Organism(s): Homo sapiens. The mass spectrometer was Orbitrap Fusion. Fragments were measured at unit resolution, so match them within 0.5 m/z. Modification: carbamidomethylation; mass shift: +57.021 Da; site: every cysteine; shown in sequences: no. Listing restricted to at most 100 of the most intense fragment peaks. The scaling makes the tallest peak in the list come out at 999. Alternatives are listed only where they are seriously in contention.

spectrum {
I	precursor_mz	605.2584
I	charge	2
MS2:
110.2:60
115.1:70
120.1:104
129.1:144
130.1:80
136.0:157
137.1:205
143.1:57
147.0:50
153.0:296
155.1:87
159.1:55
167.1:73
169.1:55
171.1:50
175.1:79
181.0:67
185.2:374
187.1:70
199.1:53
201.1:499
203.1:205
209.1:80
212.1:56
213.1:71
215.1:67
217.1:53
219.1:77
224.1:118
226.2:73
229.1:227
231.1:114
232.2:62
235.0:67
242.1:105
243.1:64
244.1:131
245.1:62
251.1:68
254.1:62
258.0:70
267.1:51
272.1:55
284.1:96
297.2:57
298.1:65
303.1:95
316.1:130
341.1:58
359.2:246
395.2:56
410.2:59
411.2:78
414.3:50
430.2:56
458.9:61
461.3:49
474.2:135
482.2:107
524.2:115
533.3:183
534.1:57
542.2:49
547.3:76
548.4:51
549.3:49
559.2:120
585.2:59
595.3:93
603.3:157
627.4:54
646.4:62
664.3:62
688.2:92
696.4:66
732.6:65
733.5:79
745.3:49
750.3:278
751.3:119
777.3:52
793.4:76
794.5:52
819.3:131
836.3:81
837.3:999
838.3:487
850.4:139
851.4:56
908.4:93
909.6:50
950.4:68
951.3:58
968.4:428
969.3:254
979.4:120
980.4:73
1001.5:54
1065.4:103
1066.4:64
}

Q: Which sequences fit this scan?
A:
#1 GSPMSFEDSSR[+10.0083] (99%)

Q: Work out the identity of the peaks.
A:
185.2: y1+
272.1: y2+
359.2: y3+
474.2: y4+
603.3: y5+
750.3: y6+
837.3: y7+
968.4: y8+
1065.4: y9+
533.3: y9++
242.1: b3+
167.1: y1-H2O+
254.1: y2-H2O+
341.1: y3-H2O+
585.2: y5-H2O+
819.3: y7-H2O+
950.4: y8-H2O+
524.2: y9-H2O++
224.1: b3-H2O+
120.1: Imm-F
751.3: y6+ isotope
838.3: y7+ isotope
969.3: y8+ isotope
1066.4: y9+ isotope

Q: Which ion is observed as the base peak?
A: The ion observed at m/z 837.3 is y7+. It represents the last 7 residues (SFEDSSR), charge 1+.

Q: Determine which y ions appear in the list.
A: y1, y2, y3, y4, y5, y6, y7, y8 and y9.

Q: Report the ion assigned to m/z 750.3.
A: Identity of m/z 750.3: y6+ - the last 6 residues (FEDSSR), charge 1+.

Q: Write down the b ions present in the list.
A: b3.